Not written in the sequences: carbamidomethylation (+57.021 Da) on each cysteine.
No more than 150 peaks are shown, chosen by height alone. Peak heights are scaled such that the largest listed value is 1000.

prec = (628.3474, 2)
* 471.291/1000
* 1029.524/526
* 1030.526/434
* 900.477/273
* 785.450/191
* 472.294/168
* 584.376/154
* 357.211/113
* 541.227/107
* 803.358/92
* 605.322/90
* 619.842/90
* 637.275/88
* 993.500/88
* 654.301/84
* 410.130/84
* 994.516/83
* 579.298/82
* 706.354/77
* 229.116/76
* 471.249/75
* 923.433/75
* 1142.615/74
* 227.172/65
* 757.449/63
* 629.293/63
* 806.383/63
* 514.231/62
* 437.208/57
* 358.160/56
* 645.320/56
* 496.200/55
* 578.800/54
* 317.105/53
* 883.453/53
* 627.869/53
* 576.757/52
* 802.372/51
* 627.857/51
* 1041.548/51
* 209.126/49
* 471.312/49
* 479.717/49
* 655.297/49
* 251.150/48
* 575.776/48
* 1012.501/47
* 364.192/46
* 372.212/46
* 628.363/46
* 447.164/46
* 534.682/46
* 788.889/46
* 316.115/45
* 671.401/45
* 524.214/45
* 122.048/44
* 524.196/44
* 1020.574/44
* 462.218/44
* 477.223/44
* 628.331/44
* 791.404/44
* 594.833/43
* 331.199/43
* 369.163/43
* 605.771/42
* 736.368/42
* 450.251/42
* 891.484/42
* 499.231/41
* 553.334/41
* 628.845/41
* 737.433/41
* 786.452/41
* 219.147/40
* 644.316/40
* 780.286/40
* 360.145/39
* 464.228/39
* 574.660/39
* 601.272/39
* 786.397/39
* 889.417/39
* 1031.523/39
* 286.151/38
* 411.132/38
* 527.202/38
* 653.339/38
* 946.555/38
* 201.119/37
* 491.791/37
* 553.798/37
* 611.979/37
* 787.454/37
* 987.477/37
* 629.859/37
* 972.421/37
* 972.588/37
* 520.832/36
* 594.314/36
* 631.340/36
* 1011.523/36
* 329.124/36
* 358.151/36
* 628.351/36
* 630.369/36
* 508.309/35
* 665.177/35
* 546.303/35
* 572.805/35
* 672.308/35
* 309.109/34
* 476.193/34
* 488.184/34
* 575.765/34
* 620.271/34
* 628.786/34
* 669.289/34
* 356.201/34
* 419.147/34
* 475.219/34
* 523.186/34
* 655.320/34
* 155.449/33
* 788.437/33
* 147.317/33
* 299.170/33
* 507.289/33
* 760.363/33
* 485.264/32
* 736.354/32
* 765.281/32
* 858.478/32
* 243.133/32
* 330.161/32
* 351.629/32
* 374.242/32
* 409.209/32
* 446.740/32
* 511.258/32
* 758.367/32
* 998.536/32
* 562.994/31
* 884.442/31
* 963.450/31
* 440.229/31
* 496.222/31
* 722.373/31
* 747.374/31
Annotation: y4 471.291, y9 1029.524, y9 isotope 1030.526, y8 900.477, y7 785.450, y4 isotope 472.294, y5 584.376, y3-NH3 357.211, p-NH3²⁺ 619.842, b9-NH3 993.500, b6-H2O 654.301, b4 471.249, y10 1142.615, b2 227.172, int LED 358.160, y8-NH3 883.453, y9-NH3 1012.501, y6 671.401, y7 isotope 786.452, y9 2nd isotope 1031.523, y7 2nd isotope 787.454, y9-H2O 1011.523, p²⁺ 628.351, b6 672.308, int LE 243.133, y3 374.242
Top candidate: ILEDNSIPQVK
Est. probability: 99%
Modifications: none | Elemental formula: C55H94N14O19 | Share of listed intensity explained: 41% | Bond coverage: 8 of 10 | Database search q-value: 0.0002 | Source protein: Pyruvate dehydrogenase E1 component subunit beta, mitochondrial (PDHB, P11177) | Residues the ladder does not order: Q9-K11

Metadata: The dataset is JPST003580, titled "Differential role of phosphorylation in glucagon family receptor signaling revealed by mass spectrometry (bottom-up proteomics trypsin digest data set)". Sample source (organism): Homo sapiens. Recorded for this sample: strain: FreeStyle 293-F; material: cells; treatment: biotinylated GCGR agonist; dose: 1 µM; time: 10 min. Proteolysis: trypsin.